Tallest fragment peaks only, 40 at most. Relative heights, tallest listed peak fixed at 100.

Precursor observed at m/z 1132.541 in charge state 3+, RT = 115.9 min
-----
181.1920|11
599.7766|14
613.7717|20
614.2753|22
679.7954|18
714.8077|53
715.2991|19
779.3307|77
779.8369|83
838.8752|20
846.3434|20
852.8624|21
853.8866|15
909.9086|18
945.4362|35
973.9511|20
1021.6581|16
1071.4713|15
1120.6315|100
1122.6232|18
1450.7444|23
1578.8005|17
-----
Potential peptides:
1. H(cam)QC(cam)SYLVGSHMAEFLQTGGDPEWLLGLHR: very low, 20%
2. (cam)-HQC(cam)SYLVGSHMAEFLQTGGDPEWLLGLHR: very low, 15%
The doubt is over which residue is modified.
Matched peaks, taking the likeliest candidate:
y9: 1120.63
y13: 1450.74
y14: 1578.80
b6: 846.34
b7: 945.44
b10²⁺: 613.77
b12²⁺: 714.81
b13²⁺: 779.33
b14²⁺: 852.86
b9-H2O: 1071.47
b10²⁺ iso1: 614.28
b13²⁺ iso1: 779.84

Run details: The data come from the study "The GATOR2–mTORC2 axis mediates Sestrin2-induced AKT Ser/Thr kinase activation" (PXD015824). The biological source of the sample is Homo sapiens. Experimental condition: strain: HepG2; material: cell lysate; extract: anti-Flag pull-down; time: 24 h after adenovirus. Proteins were subjected to digestion with trypsin. The mass spectrometer used was Orbitrap Fusion, with HCD as the fragmentation method.